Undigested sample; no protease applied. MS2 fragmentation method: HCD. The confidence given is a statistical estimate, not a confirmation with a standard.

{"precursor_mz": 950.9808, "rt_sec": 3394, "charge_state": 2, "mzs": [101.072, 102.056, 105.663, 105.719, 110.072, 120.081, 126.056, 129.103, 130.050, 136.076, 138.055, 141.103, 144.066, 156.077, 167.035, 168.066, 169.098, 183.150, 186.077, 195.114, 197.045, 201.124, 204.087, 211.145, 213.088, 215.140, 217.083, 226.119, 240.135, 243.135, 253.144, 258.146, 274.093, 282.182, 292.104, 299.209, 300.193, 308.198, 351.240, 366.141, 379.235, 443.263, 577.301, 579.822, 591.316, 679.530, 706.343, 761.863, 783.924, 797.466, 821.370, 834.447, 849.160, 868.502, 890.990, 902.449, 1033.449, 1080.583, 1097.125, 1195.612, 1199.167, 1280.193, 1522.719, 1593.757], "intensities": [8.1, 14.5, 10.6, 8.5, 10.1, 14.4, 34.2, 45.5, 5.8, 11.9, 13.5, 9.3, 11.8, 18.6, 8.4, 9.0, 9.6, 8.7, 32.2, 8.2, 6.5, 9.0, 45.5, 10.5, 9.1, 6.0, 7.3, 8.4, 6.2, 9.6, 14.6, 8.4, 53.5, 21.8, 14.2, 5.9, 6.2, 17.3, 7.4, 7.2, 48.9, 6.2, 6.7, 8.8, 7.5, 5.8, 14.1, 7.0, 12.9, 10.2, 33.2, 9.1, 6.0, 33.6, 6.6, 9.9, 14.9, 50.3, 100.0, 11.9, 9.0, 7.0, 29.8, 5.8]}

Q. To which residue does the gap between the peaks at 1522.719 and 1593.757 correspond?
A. The spacing comes out at 71.038. That corresponds to alanine (A), residue mass 71.037.

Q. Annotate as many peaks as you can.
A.
797.466  y8
868.502  y9 +A
1080.583  y11 +PD
1195.612  y12 +D
1522.719  y15 +PDD
761.863  y15++
1593.757  y16 +A
902.449  y18++ +PL
195.114  b2 +PP
308.198  b3 +L
379.235  b4 +A
591.316  b6 +PD
706.343  b7 +D
821.370  b8 +D
1033.449  b10 +PD
351.240  a4
240.135  int. APA
282.182  int. PLA
101.072  immonium Q

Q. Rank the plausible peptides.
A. PPLAPDDDPDAPAAQLARA
Confidence: almost certain

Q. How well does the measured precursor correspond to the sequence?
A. Calculated m/z 950.9736 implies an error of +7.6 ppm.

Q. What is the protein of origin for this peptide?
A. ProSAAS (Pcsk1n, Q9QXV0), residues 121 to 139.